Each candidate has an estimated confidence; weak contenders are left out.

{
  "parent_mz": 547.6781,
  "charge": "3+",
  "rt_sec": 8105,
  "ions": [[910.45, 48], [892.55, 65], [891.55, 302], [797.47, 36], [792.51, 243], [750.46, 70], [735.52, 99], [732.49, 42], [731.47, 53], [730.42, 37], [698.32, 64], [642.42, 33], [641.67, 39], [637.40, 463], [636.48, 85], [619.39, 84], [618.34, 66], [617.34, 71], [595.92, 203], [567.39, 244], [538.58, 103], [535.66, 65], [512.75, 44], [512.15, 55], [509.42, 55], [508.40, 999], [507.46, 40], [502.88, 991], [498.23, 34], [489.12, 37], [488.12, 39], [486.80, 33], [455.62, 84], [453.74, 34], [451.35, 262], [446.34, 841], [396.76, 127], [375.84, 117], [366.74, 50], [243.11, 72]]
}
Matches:
#1 [+304.2071]-FLAVGVLEGK[+304.2071] [99%]
Modified residues: a TMTpro tag on the N-terminus and a TMTpro tag on K10 | Elemental formula: C65[13C]14H131N13[15N]4O19 | Intensity explained: 79% | Bonds covered: 7 of 9 | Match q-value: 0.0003 | Protein: Ubiquitin carboxyl-terminal hydrolase 25 (USP25, Q9UHP3) | Protein positions: 303-312 | Measured neutral mass: 1640.012 Da | Order not fixed by the main ion series: F1-A3
Assigned peaks:
m/z 451.35: y_1+ +K[+304.2071]
m/z 508.40: y_2+ +G
m/z 637.40: y_3+ +E
m/z 750.46: y_4+ +L
m/z 375.84: y_4++
m/z 453.74: y_6++ +GV
m/z 636.48: b_3+ +[+304.2071]-FLA
m/z 735.52: b_4+ +V
m/z 792.51: b_5+ +G
m/z 396.76: b_5++
m/z 891.55: b_6+ +V
m/z 446.34: b_6++
m/z 502.88: b_7++ +L
m/z 567.39: b_8++ +E
m/z 619.39: y_3-H2O+
m/z 509.42: y_2+ 13C
m/z 892.55: b_6+ 13C

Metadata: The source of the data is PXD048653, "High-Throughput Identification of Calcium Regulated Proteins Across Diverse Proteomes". Source species: Homo sapiens. Conditions of this sample: strain: HEK293T; material: cell lysate, soluble fraction after heating; treatment: thermal gradient 42-62 °C (PISA); fraction: 3. Cleavage enzyme: trypsin. Note that the data were acquired on Orbitrap Eclipse with CID fragmentation. Fragment tolerance: 0.5 m/z.